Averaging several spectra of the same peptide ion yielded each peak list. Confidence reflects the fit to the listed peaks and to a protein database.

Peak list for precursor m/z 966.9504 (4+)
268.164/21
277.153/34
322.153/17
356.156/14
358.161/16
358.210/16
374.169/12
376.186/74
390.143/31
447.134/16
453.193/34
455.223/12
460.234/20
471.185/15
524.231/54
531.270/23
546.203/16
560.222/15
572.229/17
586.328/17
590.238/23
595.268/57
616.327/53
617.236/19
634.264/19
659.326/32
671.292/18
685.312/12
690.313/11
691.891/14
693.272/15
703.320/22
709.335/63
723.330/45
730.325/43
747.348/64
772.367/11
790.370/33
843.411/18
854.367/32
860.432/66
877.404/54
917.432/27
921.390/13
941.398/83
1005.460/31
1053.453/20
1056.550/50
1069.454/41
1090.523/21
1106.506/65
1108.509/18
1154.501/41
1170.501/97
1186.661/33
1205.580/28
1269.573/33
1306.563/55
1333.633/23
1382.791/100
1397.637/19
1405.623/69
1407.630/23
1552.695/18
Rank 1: SGMNPFLLDSEDVFIDLLTDSGTGAVTQSMQAAMM[Oxidation]R (0.85); alternatively SGMNPFLLDSEDVFIDLLTDSGTGAVTQSMQAAM[Oxidation]MR (0.15)
Mods: oxidation on M35 | Molecular formula: C163H262N42O58S4 | Calculated monoisotopic mass: 3863.7726 Da | Explained intensity: 65% | Bond coverage: 18 of 35 | Organism: Escherichia coli
Peaks accounted for (best match):
y_2	322.15
internal PFL	358.21
internal FID	376.19
b_4	390.14
internal DSED	447.13
y_3	453.19
y_4-CH4SO	460.23
y_4	524.23
y_5-CH4SO	531.27
internal PFLLD	586.33
y_5	595.27
b_6-NH3	617.24
b_6	634.26
y_6-CH4SO	659.33
y_13-H2O 2+	690.31
y_6	723.33
b_7-NH3	730.33
b_7	747.35
y_7-CH4SO	790.37
b_8-NH3	843.41
y_7	854.37
b_8	860.43
y_8-CH4SO	877.40
y_18-NH3 2+	921.39
y_8	941.40
y_9-CH4SO	1005.46
y_9	1069.45
y_10-CH4SO	1106.51
y_10	1170.50
y_11-CH4SO	1205.58
y_11	1269.57
b_12	1306.56
y_13-CH4SO	1333.63
y_13	1397.64
b_13	1405.62
b_14	1552.70

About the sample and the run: The material is from Escherichia coli. Acquired with HCD fragmentation.